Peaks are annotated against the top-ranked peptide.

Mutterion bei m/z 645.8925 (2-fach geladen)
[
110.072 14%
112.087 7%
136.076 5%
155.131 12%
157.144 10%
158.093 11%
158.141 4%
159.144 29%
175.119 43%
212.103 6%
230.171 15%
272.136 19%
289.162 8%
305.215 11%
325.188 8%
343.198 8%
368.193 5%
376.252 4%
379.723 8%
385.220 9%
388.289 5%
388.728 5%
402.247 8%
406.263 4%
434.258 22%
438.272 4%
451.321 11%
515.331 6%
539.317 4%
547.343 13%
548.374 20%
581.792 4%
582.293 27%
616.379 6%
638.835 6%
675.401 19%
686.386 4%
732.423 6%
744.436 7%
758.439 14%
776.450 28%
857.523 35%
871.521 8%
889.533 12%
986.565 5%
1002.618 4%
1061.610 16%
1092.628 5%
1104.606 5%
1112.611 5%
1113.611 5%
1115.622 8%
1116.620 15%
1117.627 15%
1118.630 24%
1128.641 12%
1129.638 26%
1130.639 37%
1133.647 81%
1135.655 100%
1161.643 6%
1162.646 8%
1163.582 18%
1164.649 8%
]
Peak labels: 175.119 (y1), 289.162 (y2), 402.247 (y3), 515.331 (y4), 616.379 (y5), 744.436 (y6), 857.523 (y7), 434.258 (b1), 547.343 (b2), 675.401 (b3), 776.450 (b4), 889.533 (b5), 1002.618 (b6), 158.093 (y1-NH3), 272.136 (y2-NH3), 385.220 (y3-NH3), 758.439 (b4-H2O), 871.521 (b5-H2O), 406.263 (a1), 325.188 (internal LQT-H2O), 343.198 (internal LQT), 112.087 (imm. R-NH3), 305.215 (whole tag)
Top hit: (+304.21)-ELQTILNR (firm)
Molecular formula: C50[13C]7H100N14[15N]2O17 | Monoisotopic mass: 1289.7628 Da | Explained intensity: 34% | Source protein: Calpain-1 catalytic subunit (Capn1, O35350) | Protein positions: 564-571 | Neutral mass: 1289.770 Da | Stretches of unproven order: none

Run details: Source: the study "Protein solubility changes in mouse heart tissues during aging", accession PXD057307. Origin (species): Mus musculus. Sample conditions: material: heart tissue; fraction: 40. Cleavage enzyme: trypsin. Instrument = Q Exactive HF; fragmentation = HCD.